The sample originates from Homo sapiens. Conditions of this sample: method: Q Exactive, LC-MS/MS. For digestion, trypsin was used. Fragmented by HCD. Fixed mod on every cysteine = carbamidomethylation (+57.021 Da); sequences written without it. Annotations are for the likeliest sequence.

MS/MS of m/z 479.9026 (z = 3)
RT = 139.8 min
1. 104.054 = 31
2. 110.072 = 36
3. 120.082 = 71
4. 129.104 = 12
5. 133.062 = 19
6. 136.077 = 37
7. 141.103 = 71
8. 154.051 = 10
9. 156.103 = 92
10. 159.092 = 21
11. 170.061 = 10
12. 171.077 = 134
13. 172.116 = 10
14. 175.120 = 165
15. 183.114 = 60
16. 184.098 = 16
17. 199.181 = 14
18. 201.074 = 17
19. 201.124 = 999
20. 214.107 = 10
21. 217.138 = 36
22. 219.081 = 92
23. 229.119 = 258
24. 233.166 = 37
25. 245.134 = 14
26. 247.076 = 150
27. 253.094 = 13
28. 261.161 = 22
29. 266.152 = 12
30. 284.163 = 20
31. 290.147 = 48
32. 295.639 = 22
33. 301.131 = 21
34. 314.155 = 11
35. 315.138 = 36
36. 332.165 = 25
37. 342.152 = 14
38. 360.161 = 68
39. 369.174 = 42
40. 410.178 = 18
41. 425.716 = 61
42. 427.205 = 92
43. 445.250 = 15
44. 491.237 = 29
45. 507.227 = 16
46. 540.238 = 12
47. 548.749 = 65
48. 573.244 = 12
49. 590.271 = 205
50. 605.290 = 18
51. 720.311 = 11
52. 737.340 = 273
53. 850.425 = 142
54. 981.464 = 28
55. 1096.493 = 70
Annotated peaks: 175.120 y1, 290.147 y2, 427.205 y3, 214.107 y3²⁺, 590.271 y4, 295.639 y4²⁺, 737.340 y5, 369.174 y5²⁺, 850.425 y6, 425.716 y6²⁺, 981.464 y7, 491.237 y7²⁺, 1096.493 y8, 548.749 y8²⁺, 605.290 y9²⁺, 229.119 b2, 410.178 y3-NH3, 573.244 y4-NH3, 720.311 y5-NH3, 540.238 y8-NH3²⁺, 201.124 a2, 217.138 internal ML-CO, 219.081 internal N[+0.9840]M-CO, 233.166 internal LF-CO, 245.134 internal ML, 247.076 internal N[+0.9840]M, 253.094 internal HD, 261.161 internal LF, 301.131 internal YH, 360.161 internal IN[+0.9840]M, 507.227 internal N[+0.9840]MLF, 104.054 immonium M, 110.072 immonium H, 120.082 immonium F, 136.077 immonium Y
Sequences that fit:
#1 DIIN[+0.9840]MLFYHDR (99%)
Mods: deamidation on N4; Monoisotopic mass: 1436.6758 Da; Mass error: +7.0 ppm; Bonds covered: 9 of 10; Organism: Homo sapiens; Observed mass: 1436.686 Da; Residues the ladder does not order: D1-I2